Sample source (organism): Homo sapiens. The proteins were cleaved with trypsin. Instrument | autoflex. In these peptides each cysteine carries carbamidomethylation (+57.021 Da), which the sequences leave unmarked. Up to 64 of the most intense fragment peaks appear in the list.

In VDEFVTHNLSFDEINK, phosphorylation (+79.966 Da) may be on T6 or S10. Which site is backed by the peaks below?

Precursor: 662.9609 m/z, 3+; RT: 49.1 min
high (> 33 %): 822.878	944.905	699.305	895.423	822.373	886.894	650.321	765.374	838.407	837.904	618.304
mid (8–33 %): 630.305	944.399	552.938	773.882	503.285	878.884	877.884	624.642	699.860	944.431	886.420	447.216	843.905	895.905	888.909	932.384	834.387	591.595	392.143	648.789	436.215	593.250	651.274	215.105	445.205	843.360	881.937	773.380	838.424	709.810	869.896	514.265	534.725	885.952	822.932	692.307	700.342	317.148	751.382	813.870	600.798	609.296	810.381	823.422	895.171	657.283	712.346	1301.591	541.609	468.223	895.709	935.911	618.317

Looking at y10++ at 648.789 and y7+ at 932.384, the match is with S10, not with T6. The site turns out to be S10: VDEFVTHNLS(+79.97)FDEINK.

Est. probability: 0.98
Fragment annotation:
* 822.88 = y13++ isotope
* 699.31 = y11++
* 895.42 = y15-H3PO4++
* 822.37 = y13++
* 886.89 = y14++
* 650.32 = y11-H3PO4++
* 765.37 = y6+
* 838.41 = y14-H3PO4++ isotope
* 837.90 = y14-H3PO4++
* 618.30 = y5+
* 630.31 = precursor-H3PO4+++
* 944.40 = y15++
* 503.29 = y4+
* 877.88 = y14-H2O++
* 699.86 = y12-H3PO4++
* 932.38 = y7+
* 834.39 = y7-H3PO4+
* 591.60 = y14+++
* 392.14 = int(DEF)
* 648.79 = y10++
* 215.11 = b2+
* 773.38 = y13-H3PO4++
* 813.87 = y13-NH3++
* 810.38 = b7-H2O+
* 657.28 = precursor-NH3+++
* 935.91 = y15-NH3++